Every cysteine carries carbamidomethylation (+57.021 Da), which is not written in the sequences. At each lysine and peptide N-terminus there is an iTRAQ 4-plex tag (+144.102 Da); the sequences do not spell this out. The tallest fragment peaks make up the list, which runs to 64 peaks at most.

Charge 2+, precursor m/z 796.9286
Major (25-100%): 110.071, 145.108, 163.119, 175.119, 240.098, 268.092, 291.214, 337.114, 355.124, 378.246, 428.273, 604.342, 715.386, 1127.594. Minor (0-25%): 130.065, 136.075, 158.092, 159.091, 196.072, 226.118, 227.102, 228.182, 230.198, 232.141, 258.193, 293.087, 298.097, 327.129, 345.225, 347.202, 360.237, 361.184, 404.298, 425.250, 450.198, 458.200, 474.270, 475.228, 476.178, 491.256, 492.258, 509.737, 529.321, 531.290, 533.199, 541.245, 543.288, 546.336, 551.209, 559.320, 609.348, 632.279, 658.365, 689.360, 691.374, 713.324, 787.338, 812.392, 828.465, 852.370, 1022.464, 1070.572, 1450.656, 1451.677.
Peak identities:
291.214,y1
378.246,y2
145.108,cleaved tag
546.336,y4
689.360,b6
258.193,b1
531.290,b4
230.198,a1
345.225,b2
360.237,y2-H2O
Leading candidate: ISADSAIMNPASK (0.99)
PTMs: only the fixed ones
Theoretical neutral mass: 1591.8483 Da
Explained intensity: 23%
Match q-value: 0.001
Precursor neutral mass: 1591.843 Da
Stretches of unproven order: A3-D4, S5-A6, I7-N9, P10-A11

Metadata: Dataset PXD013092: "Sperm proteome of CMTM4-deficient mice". Sample: Mus musculus. The sample: material: sperm; itraq mix: Cmtm4 knockout and wild type. Proteins were proteolysed with trypsin. The experiment used Q Exactive as its mass spectrometer.